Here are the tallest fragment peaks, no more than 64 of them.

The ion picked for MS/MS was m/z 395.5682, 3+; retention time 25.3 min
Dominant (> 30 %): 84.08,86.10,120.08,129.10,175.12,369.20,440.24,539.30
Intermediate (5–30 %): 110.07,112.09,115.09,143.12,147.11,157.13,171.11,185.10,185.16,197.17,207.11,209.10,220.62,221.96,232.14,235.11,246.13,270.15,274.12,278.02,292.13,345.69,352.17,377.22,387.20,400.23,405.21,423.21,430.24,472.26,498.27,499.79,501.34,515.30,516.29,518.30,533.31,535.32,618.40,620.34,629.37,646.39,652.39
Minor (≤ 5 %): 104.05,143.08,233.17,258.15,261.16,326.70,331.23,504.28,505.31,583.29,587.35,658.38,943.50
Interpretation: KLGSFLVAHGR
Assignment confidence: high, 99%
PTMs: none; Calculated mass: 1183.6826 Da; Mass error: +0.2 ppm; Bonds covered: 8 of 10; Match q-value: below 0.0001; Species: Frankia alni; Stretches of unproven order: K1-L2, G3-S4
Peak labels:
  440.24 y4
  86.10 immonium L/I
  84.08 immonium K-NH3
  539.30 y5
  369.20 y3
  120.08 immonium F
  175.12 y1
  185.10 y3^2
  232.14 y2
  110.07 immonium H
  533.31 b5
  652.39 y6
  274.12 int GSF-H2O
  646.39 b6
  220.62 y4^2
  405.21 int LGSF
  209.10 int AH
  171.11 int LG
  292.13 int GSF
  143.12 int LG-CO
  270.15 y5^2
  515.30 b5-H2O
  352.17 y3-NH3
  112.09 immonium R-NH3
  400.23 y7^2
  629.37 b6-NH3
  235.11 int SF
  516.29 b5-NH3
  207.11 int SF-CO
  472.26 y9^2
  423.21 y4-NH3
  261.16 int FL
  258.15 int LGS
  233.17 int FL-CO
  505.31 a5
  326.70 y6^2
  943.50 y9

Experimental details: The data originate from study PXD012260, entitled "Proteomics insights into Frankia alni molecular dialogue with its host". The sample is from Frankia alni ACN14a. Sample conditions: strain: ACN14a. Protein cleavage by trypsin. The instrument used was Q Exactive.